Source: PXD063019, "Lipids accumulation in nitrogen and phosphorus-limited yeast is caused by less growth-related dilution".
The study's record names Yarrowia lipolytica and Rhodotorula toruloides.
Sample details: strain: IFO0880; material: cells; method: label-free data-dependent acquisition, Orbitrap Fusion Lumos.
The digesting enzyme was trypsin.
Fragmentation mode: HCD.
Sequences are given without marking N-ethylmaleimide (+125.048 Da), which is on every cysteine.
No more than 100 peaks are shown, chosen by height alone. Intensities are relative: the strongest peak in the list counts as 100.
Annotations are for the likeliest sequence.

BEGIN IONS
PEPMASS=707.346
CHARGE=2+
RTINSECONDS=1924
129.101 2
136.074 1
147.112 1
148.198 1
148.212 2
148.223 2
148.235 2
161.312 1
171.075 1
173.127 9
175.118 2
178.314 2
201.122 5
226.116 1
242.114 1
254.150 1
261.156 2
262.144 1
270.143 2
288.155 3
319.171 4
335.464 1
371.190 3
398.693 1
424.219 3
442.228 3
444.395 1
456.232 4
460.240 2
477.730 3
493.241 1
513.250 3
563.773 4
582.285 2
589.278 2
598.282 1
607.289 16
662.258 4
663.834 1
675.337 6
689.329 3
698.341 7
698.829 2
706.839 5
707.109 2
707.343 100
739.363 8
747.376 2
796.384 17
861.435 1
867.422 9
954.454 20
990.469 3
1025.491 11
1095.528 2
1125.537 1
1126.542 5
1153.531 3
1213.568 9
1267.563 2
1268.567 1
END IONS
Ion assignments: y1 at 175.118, y3 at 319.171, y4 at 456.232, y6 at 739.363, y7 at 796.384, y7^2 at 398.693, y8 at 867.422, y9 at 954.454, y9^2 at 477.730, y10 at 1025.491, y10^2 at 513.250, y11 at 1126.542, y11^2 at 563.773, y12 at 1213.568, y12^2 at 607.289, y13^2 at 663.834, b2 at 201.122, b3 at 288.155, b5 at 460.240, b8 at 675.337, b11 at 1095.528, y12-H2O^2 at 598.282, b3-H2O at 270.143, b4-H2O at 371.190, b5-H2O at 442.228, a2 at 173.127, parent-H2O^2 at 698.341, parent-NH3^2 at 698.829, parent^2 at 707.343
Assignment: SLSTASAGPWHGSR
Certainty: very strong
Calculated monoisotopic mass: 1412.6797 Da
Bond coverage: 11 of 13